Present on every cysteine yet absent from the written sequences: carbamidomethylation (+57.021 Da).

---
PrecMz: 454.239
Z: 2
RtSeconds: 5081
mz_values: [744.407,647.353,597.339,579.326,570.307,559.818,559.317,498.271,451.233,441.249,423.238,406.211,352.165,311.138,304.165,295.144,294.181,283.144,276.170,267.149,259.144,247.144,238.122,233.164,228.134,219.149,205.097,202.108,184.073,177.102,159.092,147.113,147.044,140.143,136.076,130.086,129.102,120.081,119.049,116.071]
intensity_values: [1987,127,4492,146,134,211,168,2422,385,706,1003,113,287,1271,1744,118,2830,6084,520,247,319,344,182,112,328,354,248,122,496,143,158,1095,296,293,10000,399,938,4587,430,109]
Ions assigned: 147.11 -> y1, 294.18 -> y2, 441.25 -> y3, 498.27 -> y4, 597.34 -> y5, 744.41 -> y6, 311.14 -> b2, 129.10 -> y1-18, 130.09 -> y1-17, 276.17 -> y2-18, 423.24 -> y3-18, 283.14 -> a2, 177.10 -> internal-GF-28, 205.10 -> internal-GF, 219.15 -> internal-FV-28, 247.14 -> internal-FV, 267.15 -> internal-FF-28, 295.14 -> internal-FF, 304.17 -> internal-FVG, 352.17 -> internal-GFF, 451.23 -> internal-FVGF, 120.08 -> F immonium, 136.08 -> Y immonium
Call: YFVGFFK (0.99)
Modified residues: none | Formula: C49H62N8O9 | Monoisotopic mass: 906.4640 Da | Matched intensity: 92% | Bonds covered: 6 of 6 | Taxon: Phaffia rhodozyma | Observed mass: 906.463 Da | Order not shown by the fragments: none

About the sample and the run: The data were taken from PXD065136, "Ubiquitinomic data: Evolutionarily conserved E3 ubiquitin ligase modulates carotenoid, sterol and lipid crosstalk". The biological material was derived from Phaffia rhodozyma. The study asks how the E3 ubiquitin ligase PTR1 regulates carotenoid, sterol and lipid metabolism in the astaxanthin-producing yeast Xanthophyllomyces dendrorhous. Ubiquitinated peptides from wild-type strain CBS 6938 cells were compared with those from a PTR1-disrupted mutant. Digestion of the proteins employed trypsin. Mass spectrometer: Q Exactive HF-X. Fragmentation method: HCD.